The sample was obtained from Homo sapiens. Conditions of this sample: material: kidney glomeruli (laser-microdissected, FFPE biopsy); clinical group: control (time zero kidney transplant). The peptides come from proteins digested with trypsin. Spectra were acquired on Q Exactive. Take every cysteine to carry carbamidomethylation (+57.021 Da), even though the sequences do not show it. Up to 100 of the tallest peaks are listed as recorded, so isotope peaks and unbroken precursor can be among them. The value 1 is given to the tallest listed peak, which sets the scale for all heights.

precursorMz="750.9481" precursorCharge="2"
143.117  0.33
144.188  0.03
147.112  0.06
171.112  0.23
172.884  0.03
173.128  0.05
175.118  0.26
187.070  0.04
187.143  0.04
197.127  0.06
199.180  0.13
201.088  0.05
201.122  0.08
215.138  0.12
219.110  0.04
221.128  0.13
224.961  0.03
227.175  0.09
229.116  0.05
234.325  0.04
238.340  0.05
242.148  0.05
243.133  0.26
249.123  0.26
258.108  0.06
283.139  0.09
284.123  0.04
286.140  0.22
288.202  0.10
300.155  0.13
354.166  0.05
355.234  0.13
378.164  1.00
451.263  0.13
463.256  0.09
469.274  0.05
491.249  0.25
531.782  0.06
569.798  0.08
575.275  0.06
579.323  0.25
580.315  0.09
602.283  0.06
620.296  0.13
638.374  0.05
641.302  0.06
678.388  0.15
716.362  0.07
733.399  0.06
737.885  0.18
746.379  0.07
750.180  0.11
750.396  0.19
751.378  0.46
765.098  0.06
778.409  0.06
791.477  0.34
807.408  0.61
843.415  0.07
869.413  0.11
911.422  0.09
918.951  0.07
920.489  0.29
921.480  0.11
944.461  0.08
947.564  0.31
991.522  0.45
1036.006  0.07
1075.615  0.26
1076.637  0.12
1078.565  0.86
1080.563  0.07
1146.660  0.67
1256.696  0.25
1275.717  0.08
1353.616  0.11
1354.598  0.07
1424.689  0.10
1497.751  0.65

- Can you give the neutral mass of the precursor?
  1499.882 Da, i.e. (m/z − 1.00728) × 2.

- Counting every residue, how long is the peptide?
  12 residues long.

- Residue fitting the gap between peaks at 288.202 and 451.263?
  The step is 163.061; tyrosine (Y) has residue mass 163.063 and matches it.

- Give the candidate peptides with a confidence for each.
  LLQAQK(+27.99)LVQYLR (confidence 90%)

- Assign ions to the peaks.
  175.118: y(1), 199.180: a(2), 227.175: b(2), 288.202: y(2), 355.234: b(3), 451.263: y(3), 469.274: AQK(+27.99)L internal, 579.323: y(4), 678.388: y(5), 791.477: y(6), 947.564: y(7), 1075.615: y(8), 1146.660: y(9)

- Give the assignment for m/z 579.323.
  The ion y(4) accounts for m/z 579.323: the last 4 residues (QYLR), charge 1+.

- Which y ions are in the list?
  y1, y2, y3, y4, y5, y6, y7, y8 and y9.